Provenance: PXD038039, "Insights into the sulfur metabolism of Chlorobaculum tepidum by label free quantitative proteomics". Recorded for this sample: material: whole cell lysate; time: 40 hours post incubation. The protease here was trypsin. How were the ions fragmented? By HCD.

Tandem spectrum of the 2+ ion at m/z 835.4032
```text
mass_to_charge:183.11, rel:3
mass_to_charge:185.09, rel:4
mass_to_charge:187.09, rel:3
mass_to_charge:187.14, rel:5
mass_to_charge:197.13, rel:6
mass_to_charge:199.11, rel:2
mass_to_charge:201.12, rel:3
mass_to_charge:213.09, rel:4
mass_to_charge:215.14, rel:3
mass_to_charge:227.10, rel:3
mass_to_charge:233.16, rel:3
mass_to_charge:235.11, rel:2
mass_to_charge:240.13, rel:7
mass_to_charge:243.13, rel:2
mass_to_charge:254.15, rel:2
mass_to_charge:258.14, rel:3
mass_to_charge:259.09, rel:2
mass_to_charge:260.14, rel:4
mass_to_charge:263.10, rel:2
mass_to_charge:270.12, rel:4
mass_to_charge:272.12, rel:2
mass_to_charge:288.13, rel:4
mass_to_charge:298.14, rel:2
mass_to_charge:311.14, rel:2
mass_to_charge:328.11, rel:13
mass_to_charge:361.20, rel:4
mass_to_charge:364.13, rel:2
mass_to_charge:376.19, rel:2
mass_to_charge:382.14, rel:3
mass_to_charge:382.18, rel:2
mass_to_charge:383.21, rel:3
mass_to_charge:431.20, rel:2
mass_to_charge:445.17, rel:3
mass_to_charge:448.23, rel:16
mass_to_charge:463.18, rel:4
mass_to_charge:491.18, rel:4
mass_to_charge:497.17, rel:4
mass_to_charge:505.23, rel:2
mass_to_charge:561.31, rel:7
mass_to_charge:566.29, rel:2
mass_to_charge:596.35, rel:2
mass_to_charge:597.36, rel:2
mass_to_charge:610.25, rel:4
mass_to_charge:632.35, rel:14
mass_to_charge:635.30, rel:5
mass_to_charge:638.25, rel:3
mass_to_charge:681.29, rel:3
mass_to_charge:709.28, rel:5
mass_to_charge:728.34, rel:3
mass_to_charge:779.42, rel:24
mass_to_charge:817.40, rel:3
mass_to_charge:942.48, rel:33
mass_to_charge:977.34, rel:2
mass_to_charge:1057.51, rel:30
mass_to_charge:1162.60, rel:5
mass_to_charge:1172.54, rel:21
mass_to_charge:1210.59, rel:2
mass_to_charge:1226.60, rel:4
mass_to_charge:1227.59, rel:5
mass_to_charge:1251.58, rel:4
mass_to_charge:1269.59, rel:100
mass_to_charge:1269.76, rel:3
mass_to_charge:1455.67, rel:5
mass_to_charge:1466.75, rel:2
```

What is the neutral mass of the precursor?
Multiplying (m/z − 1.00728) by 2 gives a neutral mass of 1668.792 Da.

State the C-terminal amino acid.
Arginine (R).

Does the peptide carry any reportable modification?
No reportable modification.

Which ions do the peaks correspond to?
361.20 → y2 +WR
448.23 → y3 +S
561.31 → y4 +I
632.35 → y5 +A
779.42 → y6 +F
942.48 → y7 +Y
1057.51 → y8 +D
1172.54 → y9 +D
1269.59 → y10 +P
635.30 → y10^2
1455.67 → y11 +W
728.34 → y11^2
215.14 → b2 +LT
431.20 → y3-17
1251.58 → y10-18
197.13 → b2-18
383.21 → b3-18
187.14 → a2
183.11 → int(IS-18)
185.09 → int(PD-28)
201.12 → int(IS)
213.09 → int(PD)
260.14 → int(TW-28)
270.12 → int(TW-18)
288.13 → int(TW)
311.14 → int(YF)
328.11 → int(PDD)
382.18 → int(YFA)
491.18 → int(PDDY)
638.25 → int(PDDYF)
709.28 → int(PDDYFA)

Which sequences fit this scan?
{"LTWPDDYFAISWR": "high"}

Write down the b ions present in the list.
b2.

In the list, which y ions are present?
y2, y3, y4, y5, y6, y7, y8, y9, y10 and y11.